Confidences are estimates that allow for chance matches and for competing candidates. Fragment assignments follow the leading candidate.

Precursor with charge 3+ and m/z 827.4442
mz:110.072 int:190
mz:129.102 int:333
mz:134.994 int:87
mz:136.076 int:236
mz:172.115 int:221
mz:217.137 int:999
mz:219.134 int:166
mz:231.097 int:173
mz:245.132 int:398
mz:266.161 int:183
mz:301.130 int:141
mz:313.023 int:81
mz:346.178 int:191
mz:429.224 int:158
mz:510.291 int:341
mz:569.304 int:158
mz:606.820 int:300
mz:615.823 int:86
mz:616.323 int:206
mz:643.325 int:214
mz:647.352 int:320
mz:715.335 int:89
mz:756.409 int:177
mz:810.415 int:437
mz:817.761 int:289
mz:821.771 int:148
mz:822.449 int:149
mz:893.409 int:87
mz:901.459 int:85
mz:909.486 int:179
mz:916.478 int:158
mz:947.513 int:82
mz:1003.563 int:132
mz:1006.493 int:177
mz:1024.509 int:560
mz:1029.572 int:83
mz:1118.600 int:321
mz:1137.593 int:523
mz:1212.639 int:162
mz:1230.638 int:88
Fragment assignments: y2+ +SL (219.134) | y4+ +KY (510.291) | y5+ +H (647.352) | y6+ +Y (810.415) | y7+ +V (909.486) | y8+ +D (1024.509) | y9+ +I (1137.593) | y9++ (569.304) | y19++ (1118.600) | b2+ +ML (245.132) | b3+ +T (346.178) | b8+ (916.478) | b9+ +L (1029.572) | b11+ +NS (1230.638) | b11++ (615.823) | y8-H2O+ (1006.493) | b11-H2O+ (1212.639) | b11-H2O++ (606.820) | a2+ (217.137) | parent-NH3+++ (821.771) | internal TE (231.097) | internal HK (266.161) | internal YH (301.130) | internal YHK (429.224) | imm(H) (110.072) | imm(Y) (136.076)
Peptide matches:
  MLTELEKALNSIIDVYHKYSL - almost certain
Mods: none
Monoisotopic mass: 2479.3032 Da
Error: +3.0 ppm
Share of listed intensity explained: 75%
Cleavages seen: 12 of 20
Organism: Homo sapiens
Precursor neutral mass: 2479.311 Da
Order taken from the database: M1-L2, E4-A8, N10-S11, K18-Y19, S20-L21

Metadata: The biological material was derived from Homo sapiens. The method of fragmentation was HCD.